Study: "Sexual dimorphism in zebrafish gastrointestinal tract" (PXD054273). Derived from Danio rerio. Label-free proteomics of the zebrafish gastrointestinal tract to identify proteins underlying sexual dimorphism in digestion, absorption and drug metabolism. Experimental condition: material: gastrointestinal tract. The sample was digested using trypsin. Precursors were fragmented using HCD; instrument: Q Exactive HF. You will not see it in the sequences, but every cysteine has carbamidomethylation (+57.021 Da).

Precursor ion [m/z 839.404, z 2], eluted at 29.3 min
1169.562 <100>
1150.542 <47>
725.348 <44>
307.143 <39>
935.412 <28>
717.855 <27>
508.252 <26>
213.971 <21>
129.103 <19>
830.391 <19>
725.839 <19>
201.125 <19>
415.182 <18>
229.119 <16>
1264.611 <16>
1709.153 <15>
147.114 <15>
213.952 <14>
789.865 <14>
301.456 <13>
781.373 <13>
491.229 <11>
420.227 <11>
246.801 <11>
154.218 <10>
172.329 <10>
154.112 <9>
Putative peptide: VEGELSKEEQELCK
Certainty: secure, 99%
Molecular formula: C69H116N18O28S
Intensity explained: 48%
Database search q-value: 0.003
Organism: Danio rerio
Measured neutral mass: 1676.793 Da
Order not shown by the fragments: G3-E4, S6-K7, E8-E11
Fragment ions:
m/z 147.114: y1+ +K
m/z 307.143: y2+ +C
m/z 420.227: y3+ +L
m/z 935.412: y7+
m/z 1150.542: y9+ +SK
m/z 725.348: y12++ +GEL
m/z 789.865: y13++ +E
m/z 229.119: b2+ +VE
m/z 415.182: b4+ +GE
m/z 129.103: y1-H2O+
m/z 201.125: a2+
m/z 830.391: precursor-H2O++